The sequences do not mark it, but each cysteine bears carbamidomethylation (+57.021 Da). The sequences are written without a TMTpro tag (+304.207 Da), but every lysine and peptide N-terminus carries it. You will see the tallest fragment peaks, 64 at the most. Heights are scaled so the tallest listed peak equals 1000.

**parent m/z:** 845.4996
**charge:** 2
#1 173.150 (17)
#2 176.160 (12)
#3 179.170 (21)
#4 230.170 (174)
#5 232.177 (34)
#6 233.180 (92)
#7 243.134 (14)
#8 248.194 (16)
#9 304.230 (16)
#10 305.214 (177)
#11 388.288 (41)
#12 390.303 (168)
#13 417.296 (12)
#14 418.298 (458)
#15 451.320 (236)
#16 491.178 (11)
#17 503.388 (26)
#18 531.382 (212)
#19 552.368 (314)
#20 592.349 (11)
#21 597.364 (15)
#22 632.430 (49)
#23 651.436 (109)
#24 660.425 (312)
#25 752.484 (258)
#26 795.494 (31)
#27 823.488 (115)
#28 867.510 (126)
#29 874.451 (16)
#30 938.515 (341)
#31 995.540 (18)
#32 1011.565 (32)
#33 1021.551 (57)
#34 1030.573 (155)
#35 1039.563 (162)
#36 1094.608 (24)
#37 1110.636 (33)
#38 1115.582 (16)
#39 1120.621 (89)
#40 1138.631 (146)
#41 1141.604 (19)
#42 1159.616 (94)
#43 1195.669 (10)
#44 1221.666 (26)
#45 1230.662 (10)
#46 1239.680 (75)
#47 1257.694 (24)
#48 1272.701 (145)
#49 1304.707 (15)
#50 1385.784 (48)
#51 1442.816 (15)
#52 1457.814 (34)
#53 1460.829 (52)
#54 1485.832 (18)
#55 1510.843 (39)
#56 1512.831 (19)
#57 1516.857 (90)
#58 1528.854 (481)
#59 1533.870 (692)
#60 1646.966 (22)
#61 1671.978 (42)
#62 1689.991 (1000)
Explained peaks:
243.134	internal LE
305.214	tag ion
390.303	a1
418.298	b1
451.320	y1
503.388	a2
531.382	b2
552.368	y2
632.430	a3
651.436	y3
660.425	b3
752.484	y4
795.494	a4
823.488	b4
867.510	y5
938.515	b5
1011.565	a6
1021.551	b6-H2O
1030.573	y6
1039.563	b6
1110.636	a7
1120.621	b7-H2O
1138.631	b7
1141.604	y7-H2O
1159.616	y7
1221.666	b8-H2O
1239.680	b8
1272.701	y8
1689.991	prec
Peptide: LLEYDTVTK
Match confidence: 0.99
Competing matches: -
PTMs: only the fixed ones | Calculated mass: 1688.9846 Da | Error: +0.0 ppm | Explained intensity: 70% | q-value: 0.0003 | Taxon: Python bivittatus | Residues the ladder does not order: none

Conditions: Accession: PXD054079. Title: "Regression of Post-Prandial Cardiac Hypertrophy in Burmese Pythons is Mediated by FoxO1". The sample material stems from Python bivittatus. Sample conditions: material: heart ventricle tissue; mixed: pooled feeding timepoints (TMT multiplex). The digestion used trypsin. The mass spectrometer used for acquisition was Q Exactive HF-X. Multiply charged fragments may be listed at their singly charged m/z, since the data were charge-deconvoluted.